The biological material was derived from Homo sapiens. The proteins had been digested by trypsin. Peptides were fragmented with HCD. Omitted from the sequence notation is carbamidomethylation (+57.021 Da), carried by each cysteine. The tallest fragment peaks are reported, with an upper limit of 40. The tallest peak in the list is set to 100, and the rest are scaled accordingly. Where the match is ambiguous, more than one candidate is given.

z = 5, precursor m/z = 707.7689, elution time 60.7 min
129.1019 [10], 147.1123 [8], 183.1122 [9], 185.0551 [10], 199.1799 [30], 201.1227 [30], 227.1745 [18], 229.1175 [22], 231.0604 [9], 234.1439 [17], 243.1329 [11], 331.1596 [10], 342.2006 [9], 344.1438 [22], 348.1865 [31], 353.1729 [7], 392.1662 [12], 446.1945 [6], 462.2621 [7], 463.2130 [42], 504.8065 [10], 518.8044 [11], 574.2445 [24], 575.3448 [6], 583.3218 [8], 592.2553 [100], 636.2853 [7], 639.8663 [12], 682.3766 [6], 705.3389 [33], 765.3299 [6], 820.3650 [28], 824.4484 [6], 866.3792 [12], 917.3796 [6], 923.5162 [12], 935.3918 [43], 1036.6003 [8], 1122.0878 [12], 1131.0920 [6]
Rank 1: VPEDKLQIIIEVTEMLHNASLLIDDIEDNSK
Reliability: 0.90
Also possible: none
Molecular formula: C154H256N38O54S; Monoisotopic mass: 3533.8175 Da; Mass error: -2.6 ppm; Intensity explained: 89%; Protein: Geranylgeranyl pyrophosphate synthase (GGPS1, O95749); Protein positions: 41-71
Labelled peaks: y1-18 (129.10); y1 (147.11); int VT-18 (183.11); int II-28 (199.18); int VT (201.12); int II (227.17); int EV (229.12); int DD (231.06); y2 (234.14); int IE (243.13); y3-17 (331.16); int IEV (342.20); int IDD (344.14); y3 (348.19); y6^2 (353.17); b8^2 (462.26); y4 (463.21); b9^2 (518.80); y5-18 (574.24); b10^2 (575.34); y5 (592.26); b11^2 (639.87); b6 (682.38); y6 (705.34); y7 (820.37); y8-18 (917.38); b8 (923.52); y8 (935.39); b9 (1036.60); b20-18^2 (1122.09); b20^2 (1131.09)